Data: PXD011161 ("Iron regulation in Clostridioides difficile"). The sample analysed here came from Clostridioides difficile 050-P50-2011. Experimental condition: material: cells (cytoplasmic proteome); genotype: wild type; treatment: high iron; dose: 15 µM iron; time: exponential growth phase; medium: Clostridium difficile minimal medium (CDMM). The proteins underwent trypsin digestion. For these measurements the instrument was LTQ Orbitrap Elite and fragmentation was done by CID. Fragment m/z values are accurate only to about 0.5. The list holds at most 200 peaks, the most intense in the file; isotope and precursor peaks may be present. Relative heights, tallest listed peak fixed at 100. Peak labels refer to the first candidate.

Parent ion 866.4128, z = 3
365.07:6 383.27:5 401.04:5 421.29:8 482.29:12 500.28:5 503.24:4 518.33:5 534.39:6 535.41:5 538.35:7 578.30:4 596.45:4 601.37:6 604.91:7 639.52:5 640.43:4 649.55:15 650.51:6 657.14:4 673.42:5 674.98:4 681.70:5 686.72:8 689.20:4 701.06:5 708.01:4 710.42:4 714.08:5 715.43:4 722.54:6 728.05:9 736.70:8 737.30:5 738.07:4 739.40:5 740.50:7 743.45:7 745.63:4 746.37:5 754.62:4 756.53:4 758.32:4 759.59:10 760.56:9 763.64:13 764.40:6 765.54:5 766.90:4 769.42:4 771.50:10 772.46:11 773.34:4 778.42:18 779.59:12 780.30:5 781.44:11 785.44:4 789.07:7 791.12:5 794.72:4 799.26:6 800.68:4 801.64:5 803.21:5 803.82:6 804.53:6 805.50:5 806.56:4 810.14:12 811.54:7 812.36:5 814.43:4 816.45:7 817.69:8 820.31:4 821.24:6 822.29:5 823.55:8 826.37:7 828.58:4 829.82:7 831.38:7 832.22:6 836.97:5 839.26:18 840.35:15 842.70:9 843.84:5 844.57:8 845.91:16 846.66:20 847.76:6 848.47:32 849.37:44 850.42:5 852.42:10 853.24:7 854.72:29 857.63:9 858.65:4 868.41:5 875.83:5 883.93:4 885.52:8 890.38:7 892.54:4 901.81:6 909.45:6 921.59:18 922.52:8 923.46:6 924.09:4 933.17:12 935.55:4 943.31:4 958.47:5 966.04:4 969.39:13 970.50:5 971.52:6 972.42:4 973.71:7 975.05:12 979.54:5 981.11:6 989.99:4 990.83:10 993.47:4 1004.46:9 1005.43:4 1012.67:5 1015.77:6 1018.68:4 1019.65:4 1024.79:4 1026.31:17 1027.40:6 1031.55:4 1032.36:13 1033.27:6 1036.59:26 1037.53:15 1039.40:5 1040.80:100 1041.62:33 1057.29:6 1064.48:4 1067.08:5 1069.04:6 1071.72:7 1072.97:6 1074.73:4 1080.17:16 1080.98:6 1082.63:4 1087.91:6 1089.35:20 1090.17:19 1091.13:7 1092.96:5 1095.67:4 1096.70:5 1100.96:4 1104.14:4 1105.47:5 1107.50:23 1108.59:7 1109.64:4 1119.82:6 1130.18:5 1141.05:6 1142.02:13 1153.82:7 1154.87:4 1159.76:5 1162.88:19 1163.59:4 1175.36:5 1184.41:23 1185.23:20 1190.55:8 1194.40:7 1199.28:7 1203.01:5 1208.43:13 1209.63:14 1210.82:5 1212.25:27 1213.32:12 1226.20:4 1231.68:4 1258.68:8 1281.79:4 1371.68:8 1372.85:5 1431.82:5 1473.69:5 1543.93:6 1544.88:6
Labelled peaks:
421.29 → y3 +FVR
534.39 → y4 +L
649.55 → y5 +D
778.42 → y6 +E
921.59 → y7 +E(+14.02)
1036.59 → y8 +D
1107.50 → y9 +A
1208.43 → y10 +T
1040.80 → y17 2+
1184.41 → y20 2+ +STV
823.55 → y21 3+ +T
518.33 → b5
781.44 → b14 2+
839.26 → b15 2+ +D
975.05 → b17 2+ +E(+14.02)E
1089.35 → b19 2+ +DL
1162.88 → b20 2+ +F
1212.25 → b21 2+ +V
1190.55 → y10-H2O
1371.68 → b12-H2O
772.46 → b14-H2O 2+
1080.17 → b19-H2O 2+
1032.36 → b18 2+ or y17-NH3 2+
650.51 → y5 13C
922.52 → y7 13C
1037.53 → y8 13C
1108.59 → y9 13C
1372.85 → b12-H2O 13C
Suggested sequence: ETSTVTDEIHYLTADE(+14.02)EDLFVR, 75%; else ETSTVTDEIHYLTAD(+14.02)EEDLFVR, 10%
The fragments leave the site open.
Protein: DNA-directed RNA polymerase subunit beta (rpoB, Q18CF1)
Taxon: Clostridioides difficile
Measured neutral mass: 2596.217 Da